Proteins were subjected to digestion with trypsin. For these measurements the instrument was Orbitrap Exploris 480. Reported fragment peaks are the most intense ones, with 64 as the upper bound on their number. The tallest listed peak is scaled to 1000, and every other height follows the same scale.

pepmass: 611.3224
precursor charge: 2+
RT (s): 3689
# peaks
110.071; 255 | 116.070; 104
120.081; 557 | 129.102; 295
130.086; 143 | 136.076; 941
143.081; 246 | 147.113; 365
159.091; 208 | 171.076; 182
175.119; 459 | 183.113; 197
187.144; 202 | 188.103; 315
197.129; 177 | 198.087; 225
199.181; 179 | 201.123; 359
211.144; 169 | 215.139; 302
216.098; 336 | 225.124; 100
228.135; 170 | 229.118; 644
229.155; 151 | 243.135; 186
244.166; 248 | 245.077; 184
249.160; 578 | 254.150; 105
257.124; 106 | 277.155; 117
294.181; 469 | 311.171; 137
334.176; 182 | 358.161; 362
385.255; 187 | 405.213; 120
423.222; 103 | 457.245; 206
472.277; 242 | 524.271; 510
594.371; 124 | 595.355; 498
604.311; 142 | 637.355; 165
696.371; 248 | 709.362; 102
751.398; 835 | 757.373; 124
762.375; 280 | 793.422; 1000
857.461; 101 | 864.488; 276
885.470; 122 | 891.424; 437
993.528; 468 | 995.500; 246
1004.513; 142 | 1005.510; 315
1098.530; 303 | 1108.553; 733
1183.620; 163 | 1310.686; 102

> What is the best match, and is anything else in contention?
LDEINITEFK, 99%

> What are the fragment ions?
{"immonium F": 120.081, "y_1-H2O": 129.102, "y_1-NH3": 130.086, "y_1": 147.113, "a_2": 201.123, "b_2": 229.118, "y_2-NH3": 277.155, "y_2": 294.181, "b_3": 358.161, "y_3-H2O": 405.213, "y_3": 423.222, "y_4": 524.271, "y_5": 637.355, "y_6": 751.398, "y_7": 864.488, "y_8": 993.528, "y_9": 1108.553}

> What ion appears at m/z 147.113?
The signal at m/z 147.113 is annotated y_1: the last residue (K), charge 1+.

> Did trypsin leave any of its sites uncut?
Zero missed sites.